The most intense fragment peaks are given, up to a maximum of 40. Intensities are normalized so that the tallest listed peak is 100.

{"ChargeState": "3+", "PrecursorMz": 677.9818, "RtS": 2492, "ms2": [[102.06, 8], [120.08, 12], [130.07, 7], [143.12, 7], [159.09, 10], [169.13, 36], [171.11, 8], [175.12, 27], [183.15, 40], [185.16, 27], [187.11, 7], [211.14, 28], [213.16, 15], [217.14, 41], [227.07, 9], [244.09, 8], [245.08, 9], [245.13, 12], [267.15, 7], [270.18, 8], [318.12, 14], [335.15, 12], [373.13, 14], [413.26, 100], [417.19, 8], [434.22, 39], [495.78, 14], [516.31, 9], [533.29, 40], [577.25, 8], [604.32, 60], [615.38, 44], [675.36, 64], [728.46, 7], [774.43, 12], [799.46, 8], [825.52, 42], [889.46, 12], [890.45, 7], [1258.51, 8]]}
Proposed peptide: IVGAEDWDQEDVAAVVC[Carbamidomethyl]R (90%)
PTMs: carbamidomethylation on C17; Monoisotopic mass: 2030.9368 Da; Precursor mass error: -6.5 ppm; Matched intensity: 49%; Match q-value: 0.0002; Protein: Scavenger receptor cysteine-rich type 1 protein M130 isoform X1 (LOC123732929, A0ABM3EAX4); Protein positions: 368-385
Annotated peaks: 175.12 -> y1 | 335.15 -> y2 | 434.22 -> y3 | 533.29 -> y4 | 267.15 -> y4²⁺ | 604.32 -> y5 | 675.36 -> y6 | 774.43 -> y7 | 889.46 -> y8 | 213.16 -> b2 | 270.18 -> b3 | 318.12 -> y2-NH3 | 417.19 -> y3-NH3 | 185.16 -> a2 | 143.12 -> internal VA-CO | 171.11 -> internal VA | 227.07 -> internal ED-H2O | 244.09 -> internal DQ | 245.08 -> internal ED | 373.13 -> internal DQE | 102.06 -> imm E | 159.09 -> imm W

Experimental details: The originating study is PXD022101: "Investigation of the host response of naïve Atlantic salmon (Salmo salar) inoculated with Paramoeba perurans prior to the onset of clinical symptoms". The sample was obtained from Salmo salar. Sample conditions: material: blood serum. Enzyme used for proteolysis: trypsin. Fragmentation was carried out by HCD, with Q Exactive as the instrument.